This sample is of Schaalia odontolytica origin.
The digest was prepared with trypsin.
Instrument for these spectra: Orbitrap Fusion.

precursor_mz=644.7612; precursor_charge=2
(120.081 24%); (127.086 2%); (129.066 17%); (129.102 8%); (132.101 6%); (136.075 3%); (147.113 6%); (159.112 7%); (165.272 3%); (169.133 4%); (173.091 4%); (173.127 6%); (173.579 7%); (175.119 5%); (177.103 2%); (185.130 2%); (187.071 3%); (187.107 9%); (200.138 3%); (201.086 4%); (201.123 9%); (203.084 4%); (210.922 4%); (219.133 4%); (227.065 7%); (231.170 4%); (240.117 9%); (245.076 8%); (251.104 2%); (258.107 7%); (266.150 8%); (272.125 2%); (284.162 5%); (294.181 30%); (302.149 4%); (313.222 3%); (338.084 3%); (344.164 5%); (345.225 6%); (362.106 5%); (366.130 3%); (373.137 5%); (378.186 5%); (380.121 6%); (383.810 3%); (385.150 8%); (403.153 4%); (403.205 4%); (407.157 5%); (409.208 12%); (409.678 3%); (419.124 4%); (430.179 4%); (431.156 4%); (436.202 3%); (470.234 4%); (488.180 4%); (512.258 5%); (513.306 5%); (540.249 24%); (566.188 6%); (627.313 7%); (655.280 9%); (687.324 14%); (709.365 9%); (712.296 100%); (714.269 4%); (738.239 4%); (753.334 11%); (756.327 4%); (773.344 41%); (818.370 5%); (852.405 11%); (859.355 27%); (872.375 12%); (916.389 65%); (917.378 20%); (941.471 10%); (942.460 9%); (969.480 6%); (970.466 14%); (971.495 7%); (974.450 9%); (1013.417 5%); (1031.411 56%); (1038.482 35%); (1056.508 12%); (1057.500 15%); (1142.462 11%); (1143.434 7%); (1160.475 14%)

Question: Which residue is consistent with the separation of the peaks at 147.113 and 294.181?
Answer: The gap amounts to 147.068; the matching residue is phenylalanine (F) at residue mass 147.068.

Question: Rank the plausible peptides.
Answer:
#1 GAEDGFGDMDFK (almost certain)

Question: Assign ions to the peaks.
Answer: 120.081 = immonium F | 129.066 = b2 | 129.102 = y1-H2O | 147.113 = y1 | 173.091 = internal AE-CO | 201.086 = internal AE | 227.065 = internal ED-H2O | 245.076 = internal ED | 258.107 = b3 | 294.181 = y2 | 373.137 = b4 | 409.208 = y3 | 419.124 = internal GDMD | 430.179 = y7²⁺ | 540.249 = y4 | 655.280 = y5 | 712.296 = y6 | 859.355 = y7 | 916.389 = y8 | 1013.417 = y9-H2O | 1031.411 = y9 | 1142.462 = y10-H2O | 1143.434 = y10-NH3 | 1160.475 = y10